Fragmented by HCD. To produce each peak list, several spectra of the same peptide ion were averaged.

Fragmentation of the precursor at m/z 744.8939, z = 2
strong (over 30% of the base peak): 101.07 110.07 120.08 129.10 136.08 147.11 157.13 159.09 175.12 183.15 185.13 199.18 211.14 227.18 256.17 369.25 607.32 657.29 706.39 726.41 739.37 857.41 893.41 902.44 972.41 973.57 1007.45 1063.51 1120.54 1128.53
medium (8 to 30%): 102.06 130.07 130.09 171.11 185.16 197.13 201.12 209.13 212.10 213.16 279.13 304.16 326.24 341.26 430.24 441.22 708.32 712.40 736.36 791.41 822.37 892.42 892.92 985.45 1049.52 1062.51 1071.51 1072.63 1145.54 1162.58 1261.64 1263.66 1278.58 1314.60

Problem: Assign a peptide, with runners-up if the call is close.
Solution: ALALLNANGENAW[Trp->Kynurenin]K
Certainty: secure, 99%

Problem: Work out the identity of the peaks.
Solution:
| m/z | ion |
|---|---|
| 102.06 | immonium E |
| 129.10 | y1-H2O |
| 130.09 | y1-NH3 |
| 147.11 | y1 |
| 157.13 | a2 |
| 159.09 | immonium W |
| 185.13 | b2 |
| 256.17 | b3 |
| 341.26 | a4 |
| 369.25 | b4 |
| 822.37 | y7 |
| 893.41 | y8 |
| 1007.45 | y9 |
| 1120.54 | y10 |

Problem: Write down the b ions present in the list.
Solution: b2, b3 and b4.

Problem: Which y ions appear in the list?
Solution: y1, y7, y8, y9 and y10.

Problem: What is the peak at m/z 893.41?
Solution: The ion at m/z 893.41 is y8, corresponding to the last 8 residues (ANGENAWK), charge 1+.